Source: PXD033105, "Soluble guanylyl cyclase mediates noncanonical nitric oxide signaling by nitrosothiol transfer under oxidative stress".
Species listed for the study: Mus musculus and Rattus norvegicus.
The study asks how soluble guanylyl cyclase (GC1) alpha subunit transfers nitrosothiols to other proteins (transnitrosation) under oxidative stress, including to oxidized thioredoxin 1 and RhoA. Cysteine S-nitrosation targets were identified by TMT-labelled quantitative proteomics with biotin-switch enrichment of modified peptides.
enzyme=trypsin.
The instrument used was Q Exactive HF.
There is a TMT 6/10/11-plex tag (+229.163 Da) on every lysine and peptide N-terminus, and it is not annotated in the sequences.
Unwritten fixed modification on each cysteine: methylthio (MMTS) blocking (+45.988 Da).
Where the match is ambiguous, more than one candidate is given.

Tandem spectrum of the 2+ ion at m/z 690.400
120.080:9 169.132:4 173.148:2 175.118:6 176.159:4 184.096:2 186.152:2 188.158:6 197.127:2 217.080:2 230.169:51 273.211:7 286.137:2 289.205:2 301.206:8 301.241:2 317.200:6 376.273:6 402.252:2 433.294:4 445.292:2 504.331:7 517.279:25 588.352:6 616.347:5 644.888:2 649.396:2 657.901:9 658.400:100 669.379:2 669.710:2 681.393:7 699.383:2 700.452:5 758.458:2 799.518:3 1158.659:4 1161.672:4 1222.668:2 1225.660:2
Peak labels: y1 +K = 376.273; y2 +G = 433.294; y3 +A = 504.331; b1 +A = 301.206; b2 +T = 402.252; b3 +D = 517.279; b4 +V = 616.347; y5-CH4SO = 700.452; y6-CH4SO = 799.518; b5-CH4SO = 699.383; a1 = 273.211; a4 = 588.352; prec-CH4SO^2+ = 658.400; prec-H2O^2+ = 681.393; whole tag = 230.169
ID: ATDVM[Oxidation]IAGK - confident
Chemical formula: C54[13C]8H108N12[15N]2O18S
Explained intensity: 74%
Bonds covered: 7 of 8
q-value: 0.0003
Residues the ladder does not order: M5-I6